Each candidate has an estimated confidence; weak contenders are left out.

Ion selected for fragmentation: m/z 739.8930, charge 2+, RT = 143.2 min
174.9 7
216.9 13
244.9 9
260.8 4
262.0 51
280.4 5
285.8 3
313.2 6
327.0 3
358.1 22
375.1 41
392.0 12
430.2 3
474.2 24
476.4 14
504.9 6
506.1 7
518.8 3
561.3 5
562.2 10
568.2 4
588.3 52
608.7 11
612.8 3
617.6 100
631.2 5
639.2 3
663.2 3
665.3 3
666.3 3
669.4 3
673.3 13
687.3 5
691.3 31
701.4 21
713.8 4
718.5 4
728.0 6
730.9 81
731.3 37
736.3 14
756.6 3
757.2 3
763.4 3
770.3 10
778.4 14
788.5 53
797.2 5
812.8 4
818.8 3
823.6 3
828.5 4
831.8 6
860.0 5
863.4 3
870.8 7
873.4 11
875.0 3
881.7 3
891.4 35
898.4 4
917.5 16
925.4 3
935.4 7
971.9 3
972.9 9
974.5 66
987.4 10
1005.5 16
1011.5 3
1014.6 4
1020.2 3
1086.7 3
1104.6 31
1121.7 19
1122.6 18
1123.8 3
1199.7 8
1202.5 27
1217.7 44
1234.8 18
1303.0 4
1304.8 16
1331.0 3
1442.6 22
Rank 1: MILFGESLNVISR [near certain, 99%]
PTMs: none
Elemental formula: C66H111N17O19S
Theoretical neutral mass: 1477.7963 Da
Bond coverage: 11 of 12
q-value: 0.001
From protein: MetH: 5-methyltetrahydrofolate corrinoid/iron-sulfur protein methyltransferase (metH, K0NKT0)
Location: 1-13
Protein's organism: Desulfobacula toluolica
Peaks accounted for:
- 262.0: y2
- 375.1: y3
- 474.2: y4
- 588.3: y5
- 701.4: y6
- 788.5: y7
- 917.5: y8
- 974.5: y9
- 1121.7: y10
- 561.3: y10^2
- 1234.8: y11
- 617.6: y11^2
- 358.1: b3
- 562.2: b5
- 691.3: b6
- 778.4: b7
- 891.4: b8
- 1005.5: b9
- 1104.6: b10
- 1217.7: b11
- 1304.8: b12
- 770.3: y7-H2O
- 673.3: b6-H2O
- 873.4: b8-H2O
- 987.4: b9-H2O
- 1086.7: b10-H2O
- 1199.7: b11-H2O
- 730.9: prec-H2O^2

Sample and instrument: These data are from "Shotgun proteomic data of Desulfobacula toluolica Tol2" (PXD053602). The sample material stems from Desulfobacula toluolica Tol2. Cleavage enzyme: trypsin. Spectrometer: Bruker Daltonics amaZon series. Fragment masses are of low resolution, good to about 0.5 m/z.